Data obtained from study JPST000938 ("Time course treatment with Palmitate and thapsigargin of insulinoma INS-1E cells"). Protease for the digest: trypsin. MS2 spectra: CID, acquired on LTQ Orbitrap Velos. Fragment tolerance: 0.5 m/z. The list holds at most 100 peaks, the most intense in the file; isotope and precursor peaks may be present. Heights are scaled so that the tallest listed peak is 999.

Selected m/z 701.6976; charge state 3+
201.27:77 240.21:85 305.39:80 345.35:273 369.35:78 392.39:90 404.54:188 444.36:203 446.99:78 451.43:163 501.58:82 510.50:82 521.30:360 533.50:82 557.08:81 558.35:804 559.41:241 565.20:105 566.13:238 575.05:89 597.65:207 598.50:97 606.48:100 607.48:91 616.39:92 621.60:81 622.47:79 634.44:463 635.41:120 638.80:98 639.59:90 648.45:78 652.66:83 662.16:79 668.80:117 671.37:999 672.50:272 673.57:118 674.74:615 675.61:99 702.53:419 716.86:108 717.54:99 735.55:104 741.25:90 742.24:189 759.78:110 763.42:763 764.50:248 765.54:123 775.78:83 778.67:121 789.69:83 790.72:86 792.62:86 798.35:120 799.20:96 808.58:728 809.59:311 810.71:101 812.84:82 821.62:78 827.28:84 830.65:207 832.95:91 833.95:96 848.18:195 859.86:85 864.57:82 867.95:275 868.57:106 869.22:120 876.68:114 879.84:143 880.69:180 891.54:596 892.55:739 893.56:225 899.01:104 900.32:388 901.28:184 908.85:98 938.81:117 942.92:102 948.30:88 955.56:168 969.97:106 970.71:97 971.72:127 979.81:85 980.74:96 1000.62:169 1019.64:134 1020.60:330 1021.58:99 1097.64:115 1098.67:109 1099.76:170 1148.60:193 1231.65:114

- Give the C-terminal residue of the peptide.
  It is arginine (R).

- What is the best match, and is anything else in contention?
  - (itraq8)-SELEEQQM(ox)HLNVGLR (0.99)

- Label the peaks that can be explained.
  345.35,y3
444.36,y4
558.35,y5
808.58,y7
955.56,y8
735.55,y12²⁺
392.39,b1
521.30,b2
634.44,b3
763.42,b4
892.55,b5
1020.60,b6
1148.60,b7
575.05,b7²⁺
648.45,b8²⁺
716.86,b9²⁺
830.65,b11²⁺
616.39,b3-H2O
821.62,b11-H2O²⁺
864.57,a5
606.48,a3 or y10²⁺
559.41,y5 isotope
635.41,b3 isotope
764.50,b4 isotope
809.59,y7 isotope
893.56,b5 isotope
1021.58,b6 isotope

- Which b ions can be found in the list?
  b1, b2, b3, b4, b5, b6, b7, b8, b9 and b11.

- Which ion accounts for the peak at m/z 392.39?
  You are looking at b1 at m/z 392.39, which corresponds to the first residue (S), charge 1+.

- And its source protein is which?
  Cytoplasmic dynein 1 heavy chain 1 (Dync1h1, P38650, Rattus norvegicus), residues 3190 to 3204 (shared; other genes: 1).